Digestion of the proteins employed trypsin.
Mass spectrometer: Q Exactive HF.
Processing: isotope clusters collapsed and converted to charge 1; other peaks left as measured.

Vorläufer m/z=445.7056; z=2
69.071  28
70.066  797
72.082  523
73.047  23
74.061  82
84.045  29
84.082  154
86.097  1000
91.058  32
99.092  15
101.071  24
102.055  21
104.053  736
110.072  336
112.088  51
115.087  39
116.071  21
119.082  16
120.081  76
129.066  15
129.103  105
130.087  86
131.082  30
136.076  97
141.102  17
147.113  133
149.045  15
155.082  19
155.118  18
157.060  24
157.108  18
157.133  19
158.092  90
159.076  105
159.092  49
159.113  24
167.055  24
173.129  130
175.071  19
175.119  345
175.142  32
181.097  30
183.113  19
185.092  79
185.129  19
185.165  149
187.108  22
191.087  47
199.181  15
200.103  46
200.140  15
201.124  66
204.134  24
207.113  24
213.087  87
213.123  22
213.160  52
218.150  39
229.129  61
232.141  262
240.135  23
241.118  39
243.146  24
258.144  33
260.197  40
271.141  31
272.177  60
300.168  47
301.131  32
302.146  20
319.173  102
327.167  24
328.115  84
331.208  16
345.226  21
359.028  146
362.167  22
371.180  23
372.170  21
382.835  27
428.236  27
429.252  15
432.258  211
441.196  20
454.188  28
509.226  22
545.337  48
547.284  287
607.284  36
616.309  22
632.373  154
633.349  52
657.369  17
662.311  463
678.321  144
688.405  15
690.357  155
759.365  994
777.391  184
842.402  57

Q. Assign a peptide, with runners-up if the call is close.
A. MPDDLSGR
Confidence in the match: 99%
Close rivals: none

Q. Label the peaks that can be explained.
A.
m/z 70.066: imm. P
m/z 86.097: imm. L/I
m/z 104.053: imm. M
m/z 112.088: imm. R-NH3
m/z 157.108: y1-H2O
m/z 158.092: y1-NH3
m/z 173.129: internal LS-CO
m/z 175.119: y1
m/z 183.113: internal LS-H2O
m/z 185.092: internal PD-CO
m/z 201.124: internal LS
m/z 213.087: internal PD
m/z 232.141: y2
m/z 240.135: internal LSG-H2O
m/z 258.144: internal LSG
m/z 302.146: y3-NH3
m/z 319.173: y3
m/z 328.115: internal PDD
m/z 371.180: y7-H2O²⁺
m/z 432.258: y4
m/z 441.196: internal PDDL
m/z 547.284: y5
m/z 662.311: y6
m/z 759.365: y7

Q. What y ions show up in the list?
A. y1, y2, y3, y4, y5, y6 and y7.

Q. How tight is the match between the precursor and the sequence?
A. A theoretical m/z of 445.7055 puts the error at +0.3 ppm.

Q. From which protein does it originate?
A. Uracil phosphoribosyltransferase (upp, A0ABY3Z1E2), residues 167 to 174.